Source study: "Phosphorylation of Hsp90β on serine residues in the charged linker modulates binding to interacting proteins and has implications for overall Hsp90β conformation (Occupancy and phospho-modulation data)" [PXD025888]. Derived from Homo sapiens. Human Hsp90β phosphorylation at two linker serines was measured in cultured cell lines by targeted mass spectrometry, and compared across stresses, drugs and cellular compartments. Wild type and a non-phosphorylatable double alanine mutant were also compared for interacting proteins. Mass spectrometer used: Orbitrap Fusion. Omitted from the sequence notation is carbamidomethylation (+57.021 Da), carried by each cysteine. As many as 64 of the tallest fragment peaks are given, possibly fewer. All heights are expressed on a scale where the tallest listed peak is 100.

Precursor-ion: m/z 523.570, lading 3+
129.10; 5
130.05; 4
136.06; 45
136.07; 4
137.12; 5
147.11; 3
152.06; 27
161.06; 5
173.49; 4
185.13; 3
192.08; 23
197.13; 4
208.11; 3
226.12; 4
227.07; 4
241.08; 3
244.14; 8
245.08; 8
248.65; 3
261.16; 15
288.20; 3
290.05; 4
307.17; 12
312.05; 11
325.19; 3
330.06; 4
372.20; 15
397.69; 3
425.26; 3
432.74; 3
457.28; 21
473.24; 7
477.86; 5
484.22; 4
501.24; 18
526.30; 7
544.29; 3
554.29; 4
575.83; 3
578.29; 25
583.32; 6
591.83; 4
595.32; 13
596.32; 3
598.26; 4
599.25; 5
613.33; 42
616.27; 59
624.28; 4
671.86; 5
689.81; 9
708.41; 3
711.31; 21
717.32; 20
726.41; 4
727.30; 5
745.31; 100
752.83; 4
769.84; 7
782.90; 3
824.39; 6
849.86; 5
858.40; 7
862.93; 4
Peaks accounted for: 129.10 (y1-H2O+); 147.11 (y1+); 197.13 (int. PV); 227.07 (int. ED-H2O); 244.14 (b2+); 245.08 (int. ED); 261.16 (y2+); 307.17 (y6-H3PO4++); 372.20 (b3+); 457.28 (y4+); 473.24 (a4+); 484.22 (b4-NH3+); 501.24 (b4+); 526.30 (y5-H3PO4+); 598.26 (b5-H2O+); 613.33 (y6-H3PO4+); 616.27 (b5+); 624.28 (y5+); 711.31 (y6+); 717.32 (a6+); 726.41 (y7-H3PO4+); 727.30 (b6-H2O+); 745.31 (b6+); 824.39 (y7+); 858.40 (b7+)
Best hit: RSQEDEISS[Phospho]PVNK (0.98)
Molecular formula: C60H102N19O28P
Share of listed intensity explained: 59%
Bond coverage: 10 of 12
Order taken from the database: R1-S2, P10-V11